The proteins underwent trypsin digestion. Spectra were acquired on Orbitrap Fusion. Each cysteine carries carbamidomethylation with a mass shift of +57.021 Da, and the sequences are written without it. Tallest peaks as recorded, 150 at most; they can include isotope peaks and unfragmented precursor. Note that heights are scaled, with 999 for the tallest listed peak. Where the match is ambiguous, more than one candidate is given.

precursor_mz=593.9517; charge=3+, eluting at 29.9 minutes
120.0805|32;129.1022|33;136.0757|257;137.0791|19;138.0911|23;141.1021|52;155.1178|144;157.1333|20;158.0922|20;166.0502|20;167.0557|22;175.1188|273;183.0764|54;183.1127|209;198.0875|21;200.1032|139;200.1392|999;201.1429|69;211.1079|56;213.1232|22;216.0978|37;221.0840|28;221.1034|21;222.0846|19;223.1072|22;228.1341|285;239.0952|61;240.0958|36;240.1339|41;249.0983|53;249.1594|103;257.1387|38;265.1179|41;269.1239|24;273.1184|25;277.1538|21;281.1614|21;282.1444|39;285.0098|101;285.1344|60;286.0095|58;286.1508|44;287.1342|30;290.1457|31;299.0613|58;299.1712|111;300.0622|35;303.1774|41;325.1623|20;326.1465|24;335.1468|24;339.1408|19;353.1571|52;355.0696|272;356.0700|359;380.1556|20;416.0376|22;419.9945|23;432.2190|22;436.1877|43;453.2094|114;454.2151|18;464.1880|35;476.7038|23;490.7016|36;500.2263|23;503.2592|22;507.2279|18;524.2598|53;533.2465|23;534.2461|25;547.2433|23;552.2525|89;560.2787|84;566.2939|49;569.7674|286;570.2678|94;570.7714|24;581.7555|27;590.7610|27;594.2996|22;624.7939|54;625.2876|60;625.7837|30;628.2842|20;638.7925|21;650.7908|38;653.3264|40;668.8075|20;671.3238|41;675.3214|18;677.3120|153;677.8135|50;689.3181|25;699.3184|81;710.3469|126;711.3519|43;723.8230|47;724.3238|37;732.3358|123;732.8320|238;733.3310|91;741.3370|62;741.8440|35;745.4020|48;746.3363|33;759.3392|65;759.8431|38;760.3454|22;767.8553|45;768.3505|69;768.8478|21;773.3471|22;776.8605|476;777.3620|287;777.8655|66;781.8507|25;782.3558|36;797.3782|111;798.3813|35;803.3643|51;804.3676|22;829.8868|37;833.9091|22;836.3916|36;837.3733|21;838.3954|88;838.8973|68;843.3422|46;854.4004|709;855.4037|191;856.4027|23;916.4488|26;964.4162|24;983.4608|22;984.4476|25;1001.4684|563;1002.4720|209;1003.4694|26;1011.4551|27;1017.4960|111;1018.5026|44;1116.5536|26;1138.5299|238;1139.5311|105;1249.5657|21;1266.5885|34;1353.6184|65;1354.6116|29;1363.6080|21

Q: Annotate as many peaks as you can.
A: 175.1188 (y1 +R); 290.1457 (y2 +D); 453.2094 (y3 +Y); 566.2939 (y4 +I); 653.3264 (y5 +S); 710.3469 (y6 +G); 797.3782 (y7 +S); 854.4004 (y8 +G); 1001.4684 (y9 +F); 1138.5299 (y10 +H); 569.7674 (y10(2+)); 1266.5885 (y11 +Q); 1353.6184 (y12 +S); 677.3120 (y12(2+)); 741.3370 (y13(2+) +Q); 776.8605 (y14(2+) +A); 228.1341 (b2 +NL); 299.1712 (b3 +A); 983.4608 (b9); 803.3643 (b15(2+)); 158.0922 (y1-17); 273.1184 (y2-17); 836.3916 (y8-18); 837.3733 (y8-17); 984.4476 (y9-17); 1249.5657 (y11-17); 624.7939 (y11-18(2+)); 732.3358 (y13-18(2+)); 732.8320 (y13-17(2+)); 767.8553 (y14-18(2+)); 768.3505 (y14-17(2+)); 211.1079 (b2-17); 281.1614 (b3-18); 282.1444 (b3-17); 625.2876 (b6-17); 200.1392 (a2); 198.0875 (internal-QS-18); 200.1032 (internal-AQ); 216.0978 (internal-QS); 249.1594 (internal-IY-28); 257.1387 (internal-HF-28); 269.1239 (internal-AQS-18); 277.1538 (internal-IY); 285.1344 (internal-HF); 287.1342 (internal-AQS); 335.1468 (internal-SQH-18); 353.1571 (internal-SQH); 500.2263 (internal-SQHF); 120.0805 (immonium F); 136.0757 (immonium Y); 137.0791 (immonium Y+i); 201.1429 (a2+i); 454.2151 (y3+i); 570.2678 (y10(2+)+i); 570.7714 (y10(2+)+2i); 677.8135 (y12(2+)+i); 711.3519 (y6+i); 733.3310 (y13-17(2+)+i); 741.8440 (y13(2+)+i); 768.8478 (y14-17(2+)+i); 777.3620 (y14(2+)+i); 777.8655 (y14(2+)+2i); 798.3813 (y7+i); 855.4037 (y8+i); 856.4027 (y8+2i); 1002.4720 (y9+i); 1003.4694 (y9+2i); 1139.5311 (y10+i); 1354.6116 (y12+i)

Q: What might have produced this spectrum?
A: NLAQSQHFGSGSIYDR
Chance of being right: 0.99
Competing matches: none in contention

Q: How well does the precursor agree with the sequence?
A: The error is -0.2 ppm, given a calculated m/z of 593.9518.

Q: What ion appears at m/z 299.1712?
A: The peak at m/z 299.1712 is assigned to b3, which represents the first 3 residues (NLA), charge 1+.